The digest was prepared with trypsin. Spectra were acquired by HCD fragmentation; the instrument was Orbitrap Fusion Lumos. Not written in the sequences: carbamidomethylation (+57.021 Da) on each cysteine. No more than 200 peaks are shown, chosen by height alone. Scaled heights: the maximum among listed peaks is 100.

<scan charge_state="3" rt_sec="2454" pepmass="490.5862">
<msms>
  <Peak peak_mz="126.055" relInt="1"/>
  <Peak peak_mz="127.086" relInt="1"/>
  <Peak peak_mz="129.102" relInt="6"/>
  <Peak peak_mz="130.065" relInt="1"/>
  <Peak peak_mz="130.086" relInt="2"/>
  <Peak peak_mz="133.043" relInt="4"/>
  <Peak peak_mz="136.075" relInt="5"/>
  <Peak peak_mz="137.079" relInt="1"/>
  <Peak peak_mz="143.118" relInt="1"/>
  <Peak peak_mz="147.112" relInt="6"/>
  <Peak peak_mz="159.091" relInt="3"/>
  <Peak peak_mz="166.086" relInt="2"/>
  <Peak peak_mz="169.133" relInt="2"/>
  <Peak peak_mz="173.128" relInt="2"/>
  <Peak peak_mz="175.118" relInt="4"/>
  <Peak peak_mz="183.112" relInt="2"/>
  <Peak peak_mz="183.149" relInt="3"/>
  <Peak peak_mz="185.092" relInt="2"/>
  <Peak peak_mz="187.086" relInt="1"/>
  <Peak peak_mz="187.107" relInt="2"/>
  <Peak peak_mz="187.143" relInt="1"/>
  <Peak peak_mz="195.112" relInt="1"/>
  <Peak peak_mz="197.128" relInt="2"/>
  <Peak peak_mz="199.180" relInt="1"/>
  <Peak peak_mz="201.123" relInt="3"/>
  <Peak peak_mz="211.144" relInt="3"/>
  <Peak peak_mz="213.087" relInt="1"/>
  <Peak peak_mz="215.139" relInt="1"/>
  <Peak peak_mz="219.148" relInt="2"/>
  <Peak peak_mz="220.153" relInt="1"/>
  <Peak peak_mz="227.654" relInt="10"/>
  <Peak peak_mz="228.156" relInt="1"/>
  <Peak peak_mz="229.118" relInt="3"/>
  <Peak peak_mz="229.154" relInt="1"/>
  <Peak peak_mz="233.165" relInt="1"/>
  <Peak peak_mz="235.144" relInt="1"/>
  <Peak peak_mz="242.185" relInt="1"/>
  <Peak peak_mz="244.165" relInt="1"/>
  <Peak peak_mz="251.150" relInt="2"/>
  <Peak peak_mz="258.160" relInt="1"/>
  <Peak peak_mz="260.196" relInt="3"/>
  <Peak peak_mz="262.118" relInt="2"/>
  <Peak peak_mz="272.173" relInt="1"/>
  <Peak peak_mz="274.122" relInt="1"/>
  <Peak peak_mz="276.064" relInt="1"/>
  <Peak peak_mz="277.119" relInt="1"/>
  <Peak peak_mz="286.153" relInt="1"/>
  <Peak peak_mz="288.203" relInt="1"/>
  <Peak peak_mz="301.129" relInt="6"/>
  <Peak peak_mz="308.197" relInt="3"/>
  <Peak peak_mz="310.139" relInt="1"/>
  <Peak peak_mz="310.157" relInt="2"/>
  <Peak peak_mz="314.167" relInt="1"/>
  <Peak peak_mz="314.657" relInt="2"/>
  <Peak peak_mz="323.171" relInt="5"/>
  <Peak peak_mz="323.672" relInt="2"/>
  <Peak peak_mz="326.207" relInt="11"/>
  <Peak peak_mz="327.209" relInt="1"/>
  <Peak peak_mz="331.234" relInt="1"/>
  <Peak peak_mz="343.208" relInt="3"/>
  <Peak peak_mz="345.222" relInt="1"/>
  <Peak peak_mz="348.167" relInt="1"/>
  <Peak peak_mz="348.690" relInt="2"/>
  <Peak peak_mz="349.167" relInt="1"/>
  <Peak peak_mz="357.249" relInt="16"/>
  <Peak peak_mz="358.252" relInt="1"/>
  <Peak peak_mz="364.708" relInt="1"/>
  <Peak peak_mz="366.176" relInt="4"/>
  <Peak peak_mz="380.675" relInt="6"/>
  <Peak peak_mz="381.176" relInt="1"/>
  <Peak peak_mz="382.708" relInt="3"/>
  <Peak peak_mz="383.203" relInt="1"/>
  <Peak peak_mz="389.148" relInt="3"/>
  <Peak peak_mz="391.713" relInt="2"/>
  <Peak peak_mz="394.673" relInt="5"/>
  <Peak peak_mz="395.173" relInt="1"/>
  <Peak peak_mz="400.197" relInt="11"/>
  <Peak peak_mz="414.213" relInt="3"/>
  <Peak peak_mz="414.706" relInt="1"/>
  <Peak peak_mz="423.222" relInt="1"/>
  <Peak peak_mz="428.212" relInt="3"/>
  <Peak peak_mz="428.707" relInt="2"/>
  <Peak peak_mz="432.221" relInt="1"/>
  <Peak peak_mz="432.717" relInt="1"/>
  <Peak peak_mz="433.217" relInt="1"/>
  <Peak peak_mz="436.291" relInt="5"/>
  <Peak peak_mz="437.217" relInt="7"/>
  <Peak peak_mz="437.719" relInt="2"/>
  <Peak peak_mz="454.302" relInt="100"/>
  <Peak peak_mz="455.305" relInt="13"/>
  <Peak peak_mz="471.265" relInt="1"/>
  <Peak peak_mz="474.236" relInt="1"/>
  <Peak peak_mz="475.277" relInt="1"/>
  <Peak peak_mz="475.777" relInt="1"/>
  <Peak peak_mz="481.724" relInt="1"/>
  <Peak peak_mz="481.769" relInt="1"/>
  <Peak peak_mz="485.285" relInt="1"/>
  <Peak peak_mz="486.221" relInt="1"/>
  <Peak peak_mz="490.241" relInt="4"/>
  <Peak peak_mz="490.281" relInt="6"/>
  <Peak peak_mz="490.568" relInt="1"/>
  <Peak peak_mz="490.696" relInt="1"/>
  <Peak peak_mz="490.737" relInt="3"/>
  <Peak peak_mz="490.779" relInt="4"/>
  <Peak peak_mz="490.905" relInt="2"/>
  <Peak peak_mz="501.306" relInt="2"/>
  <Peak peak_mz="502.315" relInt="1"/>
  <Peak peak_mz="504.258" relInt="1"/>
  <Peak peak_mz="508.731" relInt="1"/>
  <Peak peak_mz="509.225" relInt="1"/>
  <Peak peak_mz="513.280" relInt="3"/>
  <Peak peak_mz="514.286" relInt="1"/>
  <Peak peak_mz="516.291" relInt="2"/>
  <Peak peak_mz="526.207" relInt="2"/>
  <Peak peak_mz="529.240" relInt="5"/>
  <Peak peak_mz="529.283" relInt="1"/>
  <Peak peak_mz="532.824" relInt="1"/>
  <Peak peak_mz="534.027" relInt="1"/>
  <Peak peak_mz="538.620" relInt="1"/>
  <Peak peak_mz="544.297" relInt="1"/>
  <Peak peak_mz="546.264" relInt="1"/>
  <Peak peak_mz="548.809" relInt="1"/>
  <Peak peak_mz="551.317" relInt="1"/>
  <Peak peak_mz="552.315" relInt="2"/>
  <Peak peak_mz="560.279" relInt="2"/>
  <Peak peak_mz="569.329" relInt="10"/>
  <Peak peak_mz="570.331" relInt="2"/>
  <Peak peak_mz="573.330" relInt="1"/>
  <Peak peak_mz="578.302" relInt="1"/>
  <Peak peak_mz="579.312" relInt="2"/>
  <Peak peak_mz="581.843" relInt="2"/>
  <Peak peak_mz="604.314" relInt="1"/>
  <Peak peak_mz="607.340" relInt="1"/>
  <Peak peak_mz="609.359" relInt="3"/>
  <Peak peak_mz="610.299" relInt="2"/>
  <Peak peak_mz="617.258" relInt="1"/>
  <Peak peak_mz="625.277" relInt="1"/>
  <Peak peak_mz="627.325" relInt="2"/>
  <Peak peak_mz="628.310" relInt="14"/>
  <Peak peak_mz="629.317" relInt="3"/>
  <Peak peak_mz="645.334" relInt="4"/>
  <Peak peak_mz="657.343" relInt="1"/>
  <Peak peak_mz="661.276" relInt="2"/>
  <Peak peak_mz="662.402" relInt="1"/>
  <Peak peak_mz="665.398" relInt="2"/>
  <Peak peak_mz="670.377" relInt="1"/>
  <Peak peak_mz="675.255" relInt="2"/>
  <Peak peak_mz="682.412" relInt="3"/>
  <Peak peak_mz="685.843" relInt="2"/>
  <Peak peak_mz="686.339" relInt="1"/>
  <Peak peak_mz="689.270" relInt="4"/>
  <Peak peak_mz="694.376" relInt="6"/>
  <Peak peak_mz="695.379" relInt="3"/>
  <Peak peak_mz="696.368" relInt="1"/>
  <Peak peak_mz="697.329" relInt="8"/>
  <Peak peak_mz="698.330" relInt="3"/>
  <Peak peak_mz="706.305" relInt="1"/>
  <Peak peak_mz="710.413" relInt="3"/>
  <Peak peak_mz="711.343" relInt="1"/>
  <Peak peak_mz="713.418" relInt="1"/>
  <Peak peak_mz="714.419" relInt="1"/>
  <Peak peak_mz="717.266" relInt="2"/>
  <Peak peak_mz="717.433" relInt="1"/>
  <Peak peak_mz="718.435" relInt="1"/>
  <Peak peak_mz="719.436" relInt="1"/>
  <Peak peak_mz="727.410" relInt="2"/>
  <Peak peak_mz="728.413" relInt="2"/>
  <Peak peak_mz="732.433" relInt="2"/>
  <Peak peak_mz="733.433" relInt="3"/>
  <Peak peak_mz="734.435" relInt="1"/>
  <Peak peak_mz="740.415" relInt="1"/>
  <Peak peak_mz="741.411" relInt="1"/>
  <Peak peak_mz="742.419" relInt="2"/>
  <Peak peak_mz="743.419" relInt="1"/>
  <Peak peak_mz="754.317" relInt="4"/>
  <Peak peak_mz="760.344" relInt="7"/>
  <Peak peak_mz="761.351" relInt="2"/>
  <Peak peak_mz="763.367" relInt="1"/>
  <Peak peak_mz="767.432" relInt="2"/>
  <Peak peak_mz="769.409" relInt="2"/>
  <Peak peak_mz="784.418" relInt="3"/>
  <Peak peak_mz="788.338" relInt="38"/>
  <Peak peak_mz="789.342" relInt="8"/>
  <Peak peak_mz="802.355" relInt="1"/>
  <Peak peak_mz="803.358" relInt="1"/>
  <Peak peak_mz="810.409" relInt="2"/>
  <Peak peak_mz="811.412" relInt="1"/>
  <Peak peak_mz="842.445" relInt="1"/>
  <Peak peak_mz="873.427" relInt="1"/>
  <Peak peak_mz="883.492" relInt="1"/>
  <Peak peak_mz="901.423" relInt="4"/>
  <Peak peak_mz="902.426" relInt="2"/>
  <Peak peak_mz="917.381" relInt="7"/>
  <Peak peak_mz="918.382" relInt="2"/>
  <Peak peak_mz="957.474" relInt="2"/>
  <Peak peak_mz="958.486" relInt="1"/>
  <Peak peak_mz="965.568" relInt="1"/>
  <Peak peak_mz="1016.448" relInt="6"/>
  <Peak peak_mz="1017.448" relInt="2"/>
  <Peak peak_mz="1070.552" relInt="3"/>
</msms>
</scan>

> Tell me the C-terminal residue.
K = lysine.

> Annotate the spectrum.
129.102 y1-H2O | 130.086 y1-NH3 | 133.043 C(cam) immonium | 136.075 Y immonium | 137.079 Y immonium isotope | 147.112 y1 | 183.149 internal-PL-CO | 185.092 internal-DP-CO | 195.112 internal-PP | 201.123 internal-LD-CO | 211.144 internal-PL | 213.087 internal-DP | 227.654 y4²⁺ | 228.156 y4²⁺ isotope | 229.118 internal-LD | 235.144 a2 | 242.185 y2-H2O | 251.150 internal-HL | 260.196 y2 | 274.122 internal-CL | 276.064 internal-DC | 301.129 internal-YH | 308.197 internal-PPL | 310.139 internal-DPP | 314.657 b5²⁺ | 357.249 y3 | 358.252 y3 isotope | 366.176 internal-HLD | 389.148 internal-LDC | 394.673 b6²⁺ | 395.173 b6²⁺ isotope | 400.197 b3 | 414.213 internal-YHL | 423.222 internal-LDPP | 436.291 y4-H2O | 454.302 y4 | 455.305 y4 isotope | 485.285 a4 | 508.731 b8²⁺ | 513.280 b4 | 514.286 b4 isotope | 526.207 internal-HLDC | 529.240 internal-YHLD | 551.317 y5-H2O | 569.329 y5 | 570.331 y5 isotope | 604.314 y10²⁺ | 610.299 b5-H2O | 628.310 b5 | 629.317 b5 isotope | 682.412 y6 | 685.843 y11²⁺ | 686.339 y11²⁺ isotope | 760.344 a6 | 761.351 a6 isotope | 788.338 b6 | 789.342 b6 isotope | 842.445 y7 | 873.427 a7 | 901.423 b7 | 902.426 b7 isotope | 957.474 y8 | 958.486 y8 isotope | 1016.448 b8 | 1017.448 b8 isotope | 1070.552 y9

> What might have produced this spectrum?
* VYHLDCLDPPLK: 99%

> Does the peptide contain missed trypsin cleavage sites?
There are none.

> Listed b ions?
b3, b4, b5, b6, b7 and b8.